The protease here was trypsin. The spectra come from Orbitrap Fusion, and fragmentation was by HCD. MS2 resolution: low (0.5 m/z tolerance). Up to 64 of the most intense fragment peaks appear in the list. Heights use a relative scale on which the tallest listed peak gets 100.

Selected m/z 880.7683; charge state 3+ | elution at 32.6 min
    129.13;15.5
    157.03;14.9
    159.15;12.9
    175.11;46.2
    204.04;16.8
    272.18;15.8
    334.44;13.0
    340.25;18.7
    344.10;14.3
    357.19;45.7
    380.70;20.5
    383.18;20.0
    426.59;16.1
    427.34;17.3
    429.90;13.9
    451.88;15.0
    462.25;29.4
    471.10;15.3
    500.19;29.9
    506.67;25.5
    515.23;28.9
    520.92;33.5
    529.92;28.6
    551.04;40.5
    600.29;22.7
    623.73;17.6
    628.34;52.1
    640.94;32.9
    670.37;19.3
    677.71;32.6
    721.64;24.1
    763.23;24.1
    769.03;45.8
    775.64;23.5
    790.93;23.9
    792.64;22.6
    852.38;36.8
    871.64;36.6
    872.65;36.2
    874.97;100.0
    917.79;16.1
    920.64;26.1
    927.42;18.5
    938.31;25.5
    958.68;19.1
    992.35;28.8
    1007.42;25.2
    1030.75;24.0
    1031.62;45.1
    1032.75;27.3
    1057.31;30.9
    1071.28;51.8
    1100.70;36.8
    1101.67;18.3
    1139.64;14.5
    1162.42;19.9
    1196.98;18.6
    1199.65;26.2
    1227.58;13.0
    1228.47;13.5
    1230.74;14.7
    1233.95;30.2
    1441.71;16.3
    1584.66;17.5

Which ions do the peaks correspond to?
y1-H2O or b3-H2O^2+ = 157.03; y1 = 175.11; y2-H2O = 272.18; y7^2+ = 383.18; y9^2+ = 462.25; y4 = 500.19; b10^2+ = 515.23; b11^2+ = 551.04; b12^2+ = 600.29; y6 = 628.34; y13^2+ = 677.71; y14^2+ = 721.64; y8 = 852.38; parent-H2O^3+ = 874.97; y19-NH3^2+ or y19-H2O^2+ = 927.42; b19^2+ = 938.31; y20^2+ = 992.35; b20^2+ or y10-NH3 = 1007.42; b22^2+ = 1071.28; b11 = 1100.70; b11 isotope = 1101.67; y11 = 1139.64; b12 = 1199.65; b25^2+ = 1233.95; y14 = 1441.71

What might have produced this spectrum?
SRSQTPLSTAAVSSQDTASHGAPLDR (confidence 99%)